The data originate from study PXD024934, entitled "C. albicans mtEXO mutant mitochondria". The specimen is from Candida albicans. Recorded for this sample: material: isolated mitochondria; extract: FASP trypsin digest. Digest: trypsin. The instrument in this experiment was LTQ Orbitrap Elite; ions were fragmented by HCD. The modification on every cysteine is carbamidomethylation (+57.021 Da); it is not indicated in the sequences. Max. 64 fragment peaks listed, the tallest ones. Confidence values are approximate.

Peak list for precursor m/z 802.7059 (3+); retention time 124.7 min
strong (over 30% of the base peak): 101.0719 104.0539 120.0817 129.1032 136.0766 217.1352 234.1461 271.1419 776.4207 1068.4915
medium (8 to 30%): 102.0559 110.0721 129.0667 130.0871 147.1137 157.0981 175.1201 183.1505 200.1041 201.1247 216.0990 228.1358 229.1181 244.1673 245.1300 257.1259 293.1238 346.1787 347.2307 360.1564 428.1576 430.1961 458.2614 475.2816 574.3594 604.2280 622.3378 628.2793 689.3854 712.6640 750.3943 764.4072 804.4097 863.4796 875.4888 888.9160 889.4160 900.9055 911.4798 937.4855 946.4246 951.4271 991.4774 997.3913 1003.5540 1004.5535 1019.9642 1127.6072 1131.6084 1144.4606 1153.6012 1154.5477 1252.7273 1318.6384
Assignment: VGNPFDEDTFMGAQVSDVQLSK + a sodium ion in place of a proton (+21.982 Da) (site open), probability 0.90
Protein: Aldehyde dehydrogenase (NAD(P)(+)) (ALD5, A0A1D8PGT5); Species: Candida albicans
Marked peaks: 147.1137: y1 +K; 234.1461: y2 +S; 347.2307: y3 +L; 574.3594: y5 +VQ; 689.3854: y6 +D; 776.4207: y7 +S; 875.4888: y8 +V; 1003.5540: y9 +Q; 1131.6084: y11 +GA; 888.9160: y16^2; 946.4246: y17^2 +D; 1019.9642: y18^2 +F; 1068.4915: y19^2 +P; 712.6640: y19^3; 157.0981: b2 +VG; 271.1419: b3 +N; 997.3913: b9; 1144.4606: b10 +F; 130.0871: y1-NH3; 458.2614: y4-NH3; 129.1032: a2; 129.0667: internal GA; 200.1041: internal AQ; 201.1247: internal LS; 217.1352: internal PF-CO; 228.1358: internal QV; 245.1300: internal PF; 257.1259: internal GAQ; 360.1564: internal PFD; 430.1961: internal QVSD; 101.0719: Imm-Q; 102.0559: Imm-E; 104.0539: Imm-M; 120.0817: Imm-F; 889.4160: y16^2 13C; 1004.5535: y9 13C